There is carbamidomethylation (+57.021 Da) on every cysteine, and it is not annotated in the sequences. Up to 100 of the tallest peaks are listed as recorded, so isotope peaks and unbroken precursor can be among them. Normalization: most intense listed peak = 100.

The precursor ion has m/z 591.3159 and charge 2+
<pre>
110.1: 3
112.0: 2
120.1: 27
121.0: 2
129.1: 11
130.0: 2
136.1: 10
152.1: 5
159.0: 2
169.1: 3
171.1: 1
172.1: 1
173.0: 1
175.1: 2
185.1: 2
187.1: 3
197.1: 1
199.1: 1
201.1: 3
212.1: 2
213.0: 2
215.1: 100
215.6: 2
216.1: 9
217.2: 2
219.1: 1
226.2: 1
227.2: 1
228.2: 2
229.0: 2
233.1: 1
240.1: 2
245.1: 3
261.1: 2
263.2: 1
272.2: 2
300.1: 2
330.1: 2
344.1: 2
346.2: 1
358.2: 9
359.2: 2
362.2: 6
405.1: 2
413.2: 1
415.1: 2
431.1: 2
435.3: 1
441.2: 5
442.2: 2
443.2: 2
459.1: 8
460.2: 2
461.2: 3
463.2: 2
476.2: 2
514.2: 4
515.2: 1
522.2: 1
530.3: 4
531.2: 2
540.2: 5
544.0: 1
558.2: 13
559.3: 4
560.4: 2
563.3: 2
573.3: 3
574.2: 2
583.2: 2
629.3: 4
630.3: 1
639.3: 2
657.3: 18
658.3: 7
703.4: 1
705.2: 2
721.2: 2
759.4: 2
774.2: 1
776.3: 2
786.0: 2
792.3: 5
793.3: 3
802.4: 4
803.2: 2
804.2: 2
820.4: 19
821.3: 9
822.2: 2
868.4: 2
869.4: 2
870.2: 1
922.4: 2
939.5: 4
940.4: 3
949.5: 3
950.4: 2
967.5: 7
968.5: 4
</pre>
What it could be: {"PPYTVVYFPV": "99%"}
Monoisotopic mass: 1180.6168 Da
Precursor mass error: +0.3 ppm
Bonds covered: 6 of 9
Organism: Homo sapiens
Precursor neutral mass: 1180.617 Da
Order taken from the database: P1-Y3, P9-V10
Identified fragments:
ion	m/z
imm. F	120.1
imm. Y	136.1
y2	215.1
a3	330.1
b3	358.2
b3 13C	359.2
y3	362.2
b4-H2O	441.2
b4-H2O 13C	442.2
b4	459.1
b4 13C	460.2
a5	530.3
b5-H2O	540.2
b5	558.2
b5 13C	559.3
b6-H2O	639.3
b6	657.3
b6 13C	658.3
b7-H2O	802.4
b7-H2O 13C	803.2
b7	820.4
b7 13C	821.3
a8	939.5
b8-H2O	949.5
b8-H2O 13C	950.4
b8	967.5
b8 13C	968.5

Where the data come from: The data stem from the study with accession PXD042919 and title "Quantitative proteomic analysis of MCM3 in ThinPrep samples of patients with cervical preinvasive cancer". The sample under study is from Homo sapiens. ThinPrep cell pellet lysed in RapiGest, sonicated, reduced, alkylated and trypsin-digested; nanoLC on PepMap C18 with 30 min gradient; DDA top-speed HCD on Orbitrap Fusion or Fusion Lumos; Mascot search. Experimental condition: material: cervical cytology cells (ThinPrep liquid-based sample); method: Orbitrap Fusion Lumos, DDA. Peptides were produced with trypsin as the protease. The fragment scans are low resolution (about ±0.5 m/z).